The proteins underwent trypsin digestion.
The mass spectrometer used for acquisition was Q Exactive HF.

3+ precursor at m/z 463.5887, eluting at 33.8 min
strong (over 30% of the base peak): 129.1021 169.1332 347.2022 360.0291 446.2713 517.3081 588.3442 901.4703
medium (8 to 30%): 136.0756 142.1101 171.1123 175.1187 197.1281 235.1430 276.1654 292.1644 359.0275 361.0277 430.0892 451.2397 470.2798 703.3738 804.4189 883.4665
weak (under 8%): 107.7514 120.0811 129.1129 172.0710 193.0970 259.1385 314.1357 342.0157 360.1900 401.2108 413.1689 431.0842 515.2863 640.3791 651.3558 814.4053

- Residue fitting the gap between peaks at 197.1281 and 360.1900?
  Delta = 163.0619; match: tyrosine (Y) (residue mass 163.0633).

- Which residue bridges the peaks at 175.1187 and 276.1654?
  The match is threonine (T): gap 101.0467, residue mass 101.0477.

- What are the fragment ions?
  * 175.1187 = y1
* 276.1654 = y2
* 347.2022 = y3
* 446.2713 = y4
* 517.3081 = y5
* 588.3442 = y6
* 703.3738 = y7
* 804.4189 = y8
* 901.4703 = y9
* 451.2397 = y9^2
* 515.2863 = y10^2
* 197.1281 = b2
* 360.1900 = b3
* 401.2108 = b7^2
* 259.1385 = y2-NH3
* 883.4665 = y9-H2O
* 470.2798 = b4-H2O
* 169.1332 = a2
* 171.1123 = internal-AV
* 292.1644 = internal-YK
* 314.1357 = internal-PTD
* 129.1129 = R immonium
* 136.0756 = Y immonium

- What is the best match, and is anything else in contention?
  PVYKPTDAAVATR
Match confidence: 0.99

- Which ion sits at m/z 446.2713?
  Peak at m/z 446.2713, assigned y4: the last 4 residues (VATR), charge 1+.

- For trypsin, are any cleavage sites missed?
  Zero.

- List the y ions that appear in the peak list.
  y1, y2, y3, y4, y5, y6, y7, y8, y9 and y10.

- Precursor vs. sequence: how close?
  From the calculated m/z, 463.5893, an error of -1.2 ppm follows.